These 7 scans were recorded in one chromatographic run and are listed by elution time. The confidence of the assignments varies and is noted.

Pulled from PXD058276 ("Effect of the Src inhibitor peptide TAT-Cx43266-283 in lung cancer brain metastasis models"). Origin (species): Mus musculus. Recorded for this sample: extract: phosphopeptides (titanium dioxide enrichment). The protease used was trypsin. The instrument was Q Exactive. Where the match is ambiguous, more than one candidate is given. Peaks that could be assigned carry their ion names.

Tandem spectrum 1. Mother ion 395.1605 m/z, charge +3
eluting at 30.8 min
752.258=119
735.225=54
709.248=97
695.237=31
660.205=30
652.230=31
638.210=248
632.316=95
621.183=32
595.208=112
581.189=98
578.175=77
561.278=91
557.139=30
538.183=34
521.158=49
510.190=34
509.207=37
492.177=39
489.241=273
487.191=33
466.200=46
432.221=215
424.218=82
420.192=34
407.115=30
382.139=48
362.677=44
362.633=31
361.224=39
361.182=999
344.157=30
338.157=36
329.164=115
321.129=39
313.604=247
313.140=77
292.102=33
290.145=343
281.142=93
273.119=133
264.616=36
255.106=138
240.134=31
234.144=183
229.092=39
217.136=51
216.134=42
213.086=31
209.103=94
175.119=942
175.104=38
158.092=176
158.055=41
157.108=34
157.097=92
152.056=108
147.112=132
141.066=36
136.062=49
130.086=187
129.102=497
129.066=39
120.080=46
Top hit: none found

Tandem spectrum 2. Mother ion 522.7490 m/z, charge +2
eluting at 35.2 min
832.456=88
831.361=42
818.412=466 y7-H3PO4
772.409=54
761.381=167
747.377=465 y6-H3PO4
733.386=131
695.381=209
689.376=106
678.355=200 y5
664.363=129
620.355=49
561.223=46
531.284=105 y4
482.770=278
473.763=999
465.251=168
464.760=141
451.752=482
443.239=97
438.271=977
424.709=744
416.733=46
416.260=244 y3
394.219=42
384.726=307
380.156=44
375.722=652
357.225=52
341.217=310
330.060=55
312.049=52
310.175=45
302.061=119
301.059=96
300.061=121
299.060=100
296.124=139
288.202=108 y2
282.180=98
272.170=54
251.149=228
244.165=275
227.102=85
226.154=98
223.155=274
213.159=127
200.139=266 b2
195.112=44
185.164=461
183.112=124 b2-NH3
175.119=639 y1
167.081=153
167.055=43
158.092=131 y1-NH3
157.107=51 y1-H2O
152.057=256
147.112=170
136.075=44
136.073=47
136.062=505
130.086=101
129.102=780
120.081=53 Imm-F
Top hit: KAS(+79.97)FDQLR, firm
PTMs: phosphorylation on S3
Calculated monoisotopic mass: 1043.4801 Da
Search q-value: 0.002
Residues whose order the peaks leave open: K1-A2

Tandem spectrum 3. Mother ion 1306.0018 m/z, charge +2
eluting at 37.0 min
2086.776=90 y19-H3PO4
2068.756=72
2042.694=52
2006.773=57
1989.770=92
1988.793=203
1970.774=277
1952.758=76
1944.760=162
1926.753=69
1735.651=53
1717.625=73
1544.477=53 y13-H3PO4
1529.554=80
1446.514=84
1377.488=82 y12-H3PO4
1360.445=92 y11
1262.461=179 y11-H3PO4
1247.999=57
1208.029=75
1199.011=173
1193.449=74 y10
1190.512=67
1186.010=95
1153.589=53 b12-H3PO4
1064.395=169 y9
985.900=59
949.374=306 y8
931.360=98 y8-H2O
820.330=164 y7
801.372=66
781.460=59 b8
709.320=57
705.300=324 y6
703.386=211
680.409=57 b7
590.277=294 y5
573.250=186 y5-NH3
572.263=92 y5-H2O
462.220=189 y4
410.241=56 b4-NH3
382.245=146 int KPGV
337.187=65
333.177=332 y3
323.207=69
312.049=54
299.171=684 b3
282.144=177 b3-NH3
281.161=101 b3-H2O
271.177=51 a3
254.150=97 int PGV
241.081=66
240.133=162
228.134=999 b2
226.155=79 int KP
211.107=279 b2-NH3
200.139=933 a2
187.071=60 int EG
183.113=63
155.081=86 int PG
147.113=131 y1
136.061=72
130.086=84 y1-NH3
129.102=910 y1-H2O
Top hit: NLAKPGVTSTS(+79.97)DS(+79.97)EDEDDQEGEK, fair or NLAKPGVTS(+79.97)TSDS(+79.97)EDEDDQEGEK, speculative or NLAKPGVTST(+79.97)SDS(+79.97)EDEDDQEGEK, speculative

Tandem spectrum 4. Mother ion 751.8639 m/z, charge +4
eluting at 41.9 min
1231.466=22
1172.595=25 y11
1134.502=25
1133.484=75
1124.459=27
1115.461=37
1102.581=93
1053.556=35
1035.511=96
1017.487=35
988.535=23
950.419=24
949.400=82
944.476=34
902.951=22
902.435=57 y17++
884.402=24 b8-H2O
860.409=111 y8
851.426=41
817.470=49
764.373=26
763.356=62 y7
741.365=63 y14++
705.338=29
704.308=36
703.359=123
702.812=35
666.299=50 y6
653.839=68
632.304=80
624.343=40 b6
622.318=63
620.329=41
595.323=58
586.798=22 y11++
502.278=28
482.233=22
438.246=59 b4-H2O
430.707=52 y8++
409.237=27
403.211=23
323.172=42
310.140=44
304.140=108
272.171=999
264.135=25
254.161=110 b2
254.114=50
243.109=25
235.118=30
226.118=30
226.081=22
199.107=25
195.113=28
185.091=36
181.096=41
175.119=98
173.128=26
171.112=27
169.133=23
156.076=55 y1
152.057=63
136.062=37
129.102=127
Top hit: RPTTPAPT(+79.97)PTTPPQPPDPSKPPPGPMQH, speculative or RPTT(+79.97)PAPTPTTPPQPPDPSKPPPGPMQH, speculative or RPTTPAPTPTT(+79.97)PPQPPDPSKPPPGPMQH, speculative or RPT(+79.97)TPAPTPTTPPQPPDPSKPPPGPMQH, speculative

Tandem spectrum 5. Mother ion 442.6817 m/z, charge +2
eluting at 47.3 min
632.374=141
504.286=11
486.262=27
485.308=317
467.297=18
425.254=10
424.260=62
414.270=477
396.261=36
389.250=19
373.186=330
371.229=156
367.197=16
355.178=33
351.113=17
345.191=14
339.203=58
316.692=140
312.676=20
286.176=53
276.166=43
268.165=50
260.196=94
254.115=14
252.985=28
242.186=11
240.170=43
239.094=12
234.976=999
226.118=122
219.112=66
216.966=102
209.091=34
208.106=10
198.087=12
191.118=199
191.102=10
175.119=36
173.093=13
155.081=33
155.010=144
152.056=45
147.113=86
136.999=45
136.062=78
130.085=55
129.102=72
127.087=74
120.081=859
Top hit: not identified

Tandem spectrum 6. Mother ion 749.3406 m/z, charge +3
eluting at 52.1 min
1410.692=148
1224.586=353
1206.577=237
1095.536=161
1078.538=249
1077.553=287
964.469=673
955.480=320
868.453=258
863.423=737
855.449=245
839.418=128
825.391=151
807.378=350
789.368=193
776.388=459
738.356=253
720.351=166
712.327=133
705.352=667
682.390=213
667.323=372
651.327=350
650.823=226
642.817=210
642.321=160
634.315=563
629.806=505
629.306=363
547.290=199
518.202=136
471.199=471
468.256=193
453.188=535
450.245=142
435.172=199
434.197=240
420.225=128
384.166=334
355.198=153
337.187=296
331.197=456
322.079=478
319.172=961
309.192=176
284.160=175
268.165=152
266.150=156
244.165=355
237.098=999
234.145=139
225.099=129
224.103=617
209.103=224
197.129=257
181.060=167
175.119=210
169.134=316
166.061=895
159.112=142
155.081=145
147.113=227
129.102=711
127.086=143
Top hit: no reliable match

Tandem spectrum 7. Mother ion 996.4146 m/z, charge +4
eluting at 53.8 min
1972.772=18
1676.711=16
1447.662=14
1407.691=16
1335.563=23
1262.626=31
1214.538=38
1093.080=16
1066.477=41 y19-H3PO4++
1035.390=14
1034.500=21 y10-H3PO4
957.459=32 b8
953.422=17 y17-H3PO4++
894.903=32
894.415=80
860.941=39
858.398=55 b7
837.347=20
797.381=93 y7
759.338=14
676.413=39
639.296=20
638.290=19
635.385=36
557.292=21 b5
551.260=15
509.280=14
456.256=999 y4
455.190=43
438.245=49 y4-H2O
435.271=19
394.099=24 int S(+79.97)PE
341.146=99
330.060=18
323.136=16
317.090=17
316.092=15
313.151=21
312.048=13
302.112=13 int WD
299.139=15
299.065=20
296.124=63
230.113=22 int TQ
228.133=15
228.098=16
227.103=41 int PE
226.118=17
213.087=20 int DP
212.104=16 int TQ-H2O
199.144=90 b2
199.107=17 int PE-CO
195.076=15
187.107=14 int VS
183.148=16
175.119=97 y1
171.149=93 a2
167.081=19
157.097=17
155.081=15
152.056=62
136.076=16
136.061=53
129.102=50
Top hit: VVETQWDVSSAAS(+79.97)PESPEEC(+57.02)ARPEEPAS(+79.97)PEDPPSR, speculative or VVETQWDVSSAASPES(+79.97)PEEC(+57.02)ARPEEPAS(+79.97)PEDPPSR, speculative or VVETQWDVS(+79.97)SAASPESPEEC(+57.02)ARPEEPAS(+79.97)PEDPPSR, speculative or VVETQWDVSS(+79.97)AASPESPEEC(+57.02)ARPEEPAS(+79.97)PEDPPSR, speculative